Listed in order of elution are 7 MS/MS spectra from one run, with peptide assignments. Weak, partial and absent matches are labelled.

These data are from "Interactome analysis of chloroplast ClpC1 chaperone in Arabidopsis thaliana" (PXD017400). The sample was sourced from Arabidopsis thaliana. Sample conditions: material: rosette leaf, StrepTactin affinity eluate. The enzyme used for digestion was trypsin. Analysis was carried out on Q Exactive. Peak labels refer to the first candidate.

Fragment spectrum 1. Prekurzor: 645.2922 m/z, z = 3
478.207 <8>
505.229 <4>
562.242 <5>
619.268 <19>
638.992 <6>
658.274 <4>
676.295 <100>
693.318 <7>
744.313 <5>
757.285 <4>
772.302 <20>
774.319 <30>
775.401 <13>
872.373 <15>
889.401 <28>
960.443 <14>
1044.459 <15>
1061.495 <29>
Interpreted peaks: {"y5": 505.23, "y6": 562.24, "y7": 619.27, "y8-H2O": 658.27, "y8": 676.30, "y15-H2O 2+": 693.32, "b7-NH3": 757.29, "b7": 774.32, "y10-NH3": 872.37, "y10": 889.40, "y11": 960.44, "y12-NH3": 1044.46, "y12": 1061.50}
Proposed sequence: MVGENNEVTANVGGGSSSN(-17.03)K
Assignment confidence: long shot
Other contenders: none found
Observed mass: 1932.855 Da

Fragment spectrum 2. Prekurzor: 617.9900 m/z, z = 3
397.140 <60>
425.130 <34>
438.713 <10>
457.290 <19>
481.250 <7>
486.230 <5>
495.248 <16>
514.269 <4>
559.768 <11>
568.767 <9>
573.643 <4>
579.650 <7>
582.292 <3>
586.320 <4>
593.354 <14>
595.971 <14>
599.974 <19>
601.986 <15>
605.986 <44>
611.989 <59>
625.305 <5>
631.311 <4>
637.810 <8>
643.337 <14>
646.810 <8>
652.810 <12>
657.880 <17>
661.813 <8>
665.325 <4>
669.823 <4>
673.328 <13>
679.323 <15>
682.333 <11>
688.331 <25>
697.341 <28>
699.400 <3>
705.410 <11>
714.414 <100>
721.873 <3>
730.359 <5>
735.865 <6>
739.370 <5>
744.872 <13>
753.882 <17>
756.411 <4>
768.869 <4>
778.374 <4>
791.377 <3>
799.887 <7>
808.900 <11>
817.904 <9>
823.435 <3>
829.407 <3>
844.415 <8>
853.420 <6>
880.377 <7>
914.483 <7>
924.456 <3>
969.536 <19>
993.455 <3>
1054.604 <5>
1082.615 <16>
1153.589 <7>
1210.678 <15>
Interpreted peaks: {"a3": 397.14, "b3": 425.13, "b8-H2O 2+": 495.25, "b9-H2O 2+": 559.77, "b9 2+": 568.77, "y11 2+": 593.35, "p-H2O 3+": 611.99, "b11-H2O 2+": 652.81, "y12 2+": 657.88, "b11 2+": 661.81, "b12-H2O 2+": 688.33, "b12 2+": 697.34, "y7-NH3": 699.40, "y13-H2O 2+": 705.41, "y13 2+": 714.41, "b13-H2O 2+": 744.87, "b13 2+": 753.88, "b14-H2O 2+": 808.90, "b14 2+": 817.90, "b15-H2O 2+": 844.42, "b15 2+": 853.42, "y10-H2O": 1054.60}
Proposed sequence: DREIELRAEVSAIQAK with an aluminium ion in place of three protons (+23.958 Da); the site is not settled
Assignment confidence: very likely
Other contenders: none found
Observed mass: 1850.948 Da

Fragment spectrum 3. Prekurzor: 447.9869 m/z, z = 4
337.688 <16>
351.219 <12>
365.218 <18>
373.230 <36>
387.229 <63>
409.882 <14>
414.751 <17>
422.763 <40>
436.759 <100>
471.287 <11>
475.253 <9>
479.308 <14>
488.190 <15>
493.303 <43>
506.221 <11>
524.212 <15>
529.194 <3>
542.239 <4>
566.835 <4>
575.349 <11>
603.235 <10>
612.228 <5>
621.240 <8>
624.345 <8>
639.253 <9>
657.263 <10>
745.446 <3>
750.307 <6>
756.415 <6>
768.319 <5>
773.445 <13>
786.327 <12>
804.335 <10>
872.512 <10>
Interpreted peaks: {"b5 2+": 337.69, "b6 2+": 387.23, "b7 2+": 436.76, "internal VLFD": 475.25, "b8 2+": 493.30, "y4": 542.24, "b9 2+": 566.84, "b10 2+": 624.35, "y5-H2O": 639.25, "y5": 657.26, "a6": 745.45, "b6-NH3": 756.42, "b6": 773.45, "y6-H2O": 786.33, "y6": 804.34, "b7": 872.51}
Proposed sequence: RRPYTVVLFDEIEK and an aluminium ion in place of three protons (+23.958 Da), position not fixed by the fragments
Assignment confidence: toss-up
Other contenders: none found
Observed mass: 1787.918 Da

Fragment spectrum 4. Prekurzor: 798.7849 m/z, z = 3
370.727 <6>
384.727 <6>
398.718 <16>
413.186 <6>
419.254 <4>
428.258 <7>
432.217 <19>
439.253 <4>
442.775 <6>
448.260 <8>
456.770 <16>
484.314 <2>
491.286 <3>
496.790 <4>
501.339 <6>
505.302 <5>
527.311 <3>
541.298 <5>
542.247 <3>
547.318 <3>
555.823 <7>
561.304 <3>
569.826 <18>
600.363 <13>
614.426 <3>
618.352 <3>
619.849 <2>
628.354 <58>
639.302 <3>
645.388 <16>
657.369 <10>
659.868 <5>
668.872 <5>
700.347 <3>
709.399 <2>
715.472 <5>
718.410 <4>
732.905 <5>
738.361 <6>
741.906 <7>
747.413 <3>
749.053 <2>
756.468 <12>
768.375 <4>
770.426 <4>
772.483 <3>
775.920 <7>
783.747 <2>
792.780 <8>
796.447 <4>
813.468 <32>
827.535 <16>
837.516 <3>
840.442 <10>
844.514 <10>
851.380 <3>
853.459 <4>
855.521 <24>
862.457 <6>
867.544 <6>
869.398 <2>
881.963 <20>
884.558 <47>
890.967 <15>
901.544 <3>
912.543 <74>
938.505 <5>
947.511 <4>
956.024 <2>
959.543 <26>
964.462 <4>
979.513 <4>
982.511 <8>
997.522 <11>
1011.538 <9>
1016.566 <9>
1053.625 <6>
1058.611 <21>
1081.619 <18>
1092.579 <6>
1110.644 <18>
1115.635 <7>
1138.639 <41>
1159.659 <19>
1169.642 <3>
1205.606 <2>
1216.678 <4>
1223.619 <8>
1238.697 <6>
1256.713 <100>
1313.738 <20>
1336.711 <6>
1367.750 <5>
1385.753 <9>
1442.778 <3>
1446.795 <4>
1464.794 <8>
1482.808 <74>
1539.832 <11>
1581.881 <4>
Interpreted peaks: {"b7-NH3 2+": 448.26, "b7 2+": 456.77, "y4-NH3": 484.31, "b8-NH3 2+": 496.79, "y4": 501.34, "b8 2+": 505.30, "internal PTVDE": 542.25, "b9-NH3 2+": 561.30, "b9 2+": 569.83, "a5": 600.36, "y5": 614.43, "b10 2+": 618.35, "y11-H2O 2+": 619.85, "b5": 628.35, "internal PEPTVD": 639.30, "b11-H2O 2+": 659.87, "b11 2+": 668.87, "b12-H2O 2+": 709.40, "y6": 715.47, "b12 2+": 718.41, "y13-H2O 2+": 732.91, "y13 2+": 741.91, "b13 2+": 775.92, "p-H2O 3+": 792.78, "b6-NH3": 796.45, "b6": 813.47, "b14 2+": 840.44, "y7": 844.51, "b15-H2O 2+": 881.96, "b15 2+": 890.97, "b7": 912.54, "b16-H2O 2+": 938.51, "b16 2+": 947.51, "y8": 959.54, "b17 2+": 1011.54, "y9": 1058.61, "a9": 1110.64, "b9": 1138.64, "y10": 1159.66, "y11-H2O": 1238.70, "y11": 1256.71, "y12-H2O": 1367.75, "y12": 1385.75, "y13-H2O": 1464.79, "y13": 1482.81, "y14": 1581.88}
Proposed sequence: RFQPVK(+57.02)VPEPTVDETIQILK
Assignment confidence: very likely
Other contenders: none found
Modified residues: carbamidomethylation on K6; Monoisotopic mass: 2393.3318 Da; Share of listed intensity explained: 63%; Observed mass: 2393.333 Da; Residues the ladder does not order: R1-V5, I18-K20

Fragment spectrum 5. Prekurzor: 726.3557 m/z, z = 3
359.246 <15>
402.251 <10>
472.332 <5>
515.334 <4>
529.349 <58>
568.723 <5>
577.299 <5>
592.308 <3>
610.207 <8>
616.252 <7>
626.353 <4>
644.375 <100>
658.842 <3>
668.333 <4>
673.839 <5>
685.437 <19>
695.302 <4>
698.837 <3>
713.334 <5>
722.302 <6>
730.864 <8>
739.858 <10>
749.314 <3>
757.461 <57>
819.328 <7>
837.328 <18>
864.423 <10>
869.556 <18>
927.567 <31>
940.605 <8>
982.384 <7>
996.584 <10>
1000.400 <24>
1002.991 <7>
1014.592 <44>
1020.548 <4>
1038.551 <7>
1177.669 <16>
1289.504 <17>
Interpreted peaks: {"y3": 359.25, "y4": 472.33, "y5": 529.35, "b6": 610.21, "y6": 644.38, "y7": 757.46, "b8-H2O": 819.33, "b8": 837.33, "y9": 927.57, "b9-H2O": 982.38, "y10-H2O": 996.58, "b9": 1000.40, "y10": 1014.59, "y11": 1177.67, "b12-H2O": 1289.50}
Proposed sequence: GINEDGINYYSGLIDGLIAR, carrying an aluminium ion in place of three protons (+23.958 Da) at an undetermined site
Assignment confidence: very likely
Other contenders: none found
Observed mass: 2176.045 Da

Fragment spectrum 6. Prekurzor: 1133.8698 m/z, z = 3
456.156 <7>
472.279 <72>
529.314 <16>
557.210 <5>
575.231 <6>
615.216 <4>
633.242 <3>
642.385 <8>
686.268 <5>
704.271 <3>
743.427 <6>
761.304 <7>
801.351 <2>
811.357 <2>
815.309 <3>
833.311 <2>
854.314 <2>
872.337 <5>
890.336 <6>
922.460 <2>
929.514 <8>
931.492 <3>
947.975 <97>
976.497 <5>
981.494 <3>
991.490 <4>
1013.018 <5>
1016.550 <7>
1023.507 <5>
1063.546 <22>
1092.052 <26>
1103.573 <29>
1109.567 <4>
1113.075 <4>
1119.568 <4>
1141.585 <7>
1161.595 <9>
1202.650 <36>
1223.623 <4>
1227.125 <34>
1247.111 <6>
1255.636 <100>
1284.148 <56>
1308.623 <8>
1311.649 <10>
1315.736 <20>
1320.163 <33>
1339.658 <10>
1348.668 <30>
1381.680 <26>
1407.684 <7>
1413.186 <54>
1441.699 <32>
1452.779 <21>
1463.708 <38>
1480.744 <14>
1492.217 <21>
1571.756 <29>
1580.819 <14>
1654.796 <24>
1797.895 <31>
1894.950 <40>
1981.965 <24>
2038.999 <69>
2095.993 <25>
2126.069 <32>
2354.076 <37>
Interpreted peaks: {"y4": 472.28, "b6-H2O": 557.21, "b6": 575.23, "y6": 642.39, "b7-H2O": 686.27, "b7": 704.27, "y7": 743.43, "b8-H2O": 815.31, "b8": 833.31, "b9-H2O": 872.34, "b9": 890.34, "y8": 929.51, "y18 2+": 1013.02, "y9": 1016.55, "y19 2+": 1063.55, "y10": 1103.57, "y20 2+": 1113.08, "y11": 1202.65, "y22-NH3 2+": 1247.11, "y22 2+": 1255.64, "y23 2+": 1284.15, "y12": 1315.74, "y24-H2O 2+": 1339.66, "y24 2+": 1348.67, "y25 2+": 1413.19, "y26 2+": 1441.70, "y13": 1452.78, "y27 2+": 1492.22, "y14": 1580.82, "y19": 2126.07}
Proposed sequence: AESETGEEGPM(+57.02)VTESDIQHIVSSWTGIPVEK
Assignment confidence: toss-up
Other contenders: none found
Observed mass: 3398.588 Da

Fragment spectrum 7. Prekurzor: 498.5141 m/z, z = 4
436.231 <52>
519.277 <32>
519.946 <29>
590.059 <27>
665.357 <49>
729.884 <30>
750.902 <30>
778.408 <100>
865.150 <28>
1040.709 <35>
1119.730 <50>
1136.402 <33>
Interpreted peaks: {"b4": 436.23, "y12 3+": 519.28, "y10 2+": 665.36, "y11 2+": 729.88, "y12 2+": 778.41}
Proposed sequence: HAQVPEEARELEK(+57.02)ELR
Assignment confidence: long shot
Other contenders: HAQVPEE(+57.02)ARELEKELR [long shot]; HAQVPEEARELE(+57.02)KELR [long shot]; HAQVPEEARE(+57.02)LEKELR [long shot]
The fragments leave the site open.
Observed mass: 1990.027 Da